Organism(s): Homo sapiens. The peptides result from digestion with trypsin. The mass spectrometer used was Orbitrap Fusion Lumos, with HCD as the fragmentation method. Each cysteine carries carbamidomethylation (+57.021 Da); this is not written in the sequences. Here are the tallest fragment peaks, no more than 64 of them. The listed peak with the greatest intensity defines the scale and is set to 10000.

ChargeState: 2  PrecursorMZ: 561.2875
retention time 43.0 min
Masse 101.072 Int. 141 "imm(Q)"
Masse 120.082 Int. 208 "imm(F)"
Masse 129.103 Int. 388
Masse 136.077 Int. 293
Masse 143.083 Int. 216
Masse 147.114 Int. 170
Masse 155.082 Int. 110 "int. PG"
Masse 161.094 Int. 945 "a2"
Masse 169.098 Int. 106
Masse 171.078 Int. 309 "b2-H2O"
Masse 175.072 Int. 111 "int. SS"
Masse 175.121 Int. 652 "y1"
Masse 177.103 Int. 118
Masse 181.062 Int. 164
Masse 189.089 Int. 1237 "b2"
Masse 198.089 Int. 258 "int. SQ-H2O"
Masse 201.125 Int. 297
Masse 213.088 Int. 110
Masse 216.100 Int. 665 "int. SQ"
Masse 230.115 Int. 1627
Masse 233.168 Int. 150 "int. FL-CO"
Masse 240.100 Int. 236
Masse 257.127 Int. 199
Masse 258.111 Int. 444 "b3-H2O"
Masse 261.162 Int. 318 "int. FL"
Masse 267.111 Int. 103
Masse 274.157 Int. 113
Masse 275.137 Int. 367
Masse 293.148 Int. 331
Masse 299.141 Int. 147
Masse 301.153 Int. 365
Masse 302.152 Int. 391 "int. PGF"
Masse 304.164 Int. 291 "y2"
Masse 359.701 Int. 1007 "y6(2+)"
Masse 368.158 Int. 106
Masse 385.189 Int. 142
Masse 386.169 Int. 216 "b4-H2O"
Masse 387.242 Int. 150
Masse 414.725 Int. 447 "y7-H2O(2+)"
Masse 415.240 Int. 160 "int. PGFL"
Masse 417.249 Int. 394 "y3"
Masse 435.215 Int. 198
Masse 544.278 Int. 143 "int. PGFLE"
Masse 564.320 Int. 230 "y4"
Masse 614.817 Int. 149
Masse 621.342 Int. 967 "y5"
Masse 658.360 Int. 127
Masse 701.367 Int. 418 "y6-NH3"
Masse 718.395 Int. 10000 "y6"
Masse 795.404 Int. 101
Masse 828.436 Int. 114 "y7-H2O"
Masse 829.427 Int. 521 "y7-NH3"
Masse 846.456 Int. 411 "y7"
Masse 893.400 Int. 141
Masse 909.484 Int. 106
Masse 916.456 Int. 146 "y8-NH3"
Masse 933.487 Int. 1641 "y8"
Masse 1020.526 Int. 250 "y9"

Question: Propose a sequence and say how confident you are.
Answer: TSSQPGFLER, very strong

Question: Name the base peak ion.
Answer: m/z 718.395 is labelled y6, which refers to the last 6 residues (PGFLER), charge 1+.